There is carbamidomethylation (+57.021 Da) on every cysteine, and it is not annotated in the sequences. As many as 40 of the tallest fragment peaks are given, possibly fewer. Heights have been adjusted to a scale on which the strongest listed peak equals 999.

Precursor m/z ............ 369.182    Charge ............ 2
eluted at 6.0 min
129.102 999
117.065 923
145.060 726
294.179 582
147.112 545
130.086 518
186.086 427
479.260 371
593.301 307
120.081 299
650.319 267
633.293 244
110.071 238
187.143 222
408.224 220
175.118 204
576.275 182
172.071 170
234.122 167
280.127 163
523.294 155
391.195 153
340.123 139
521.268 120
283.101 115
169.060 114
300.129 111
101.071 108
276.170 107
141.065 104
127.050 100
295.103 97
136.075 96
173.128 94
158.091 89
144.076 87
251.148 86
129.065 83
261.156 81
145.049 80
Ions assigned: 147.112 y1 +K, 294.179 y2 +F, 408.224 y3 +N, 479.260 y4 +A, 593.301 y5 +N, 650.319 y6 +G, 145.060 b2 +SG, 129.102 y1-18, 130.086 y1-17, 276.170 y2-18, 391.195 y3-17, 576.275 y5-17, 633.293 y6-17, 127.050 b2-18, 117.065 a2, 144.076 internal GN-28, 158.091 internal NA-28, 172.071 internal GN, 186.086 internal NA, 300.129 internal NAN, 120.081 imm(F)
Top candidate: SGNANFK 99%
Chemical formula: C31H48N10O11; Calculated monoisotopic mass: 736.3504 Da; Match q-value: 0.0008; Measured neutral mass: 736.349 Da; Order taken from the database: none

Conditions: Cleavage enzyme: trypsin. The spectra come from Q Exactive, and fragmentation was by HCD.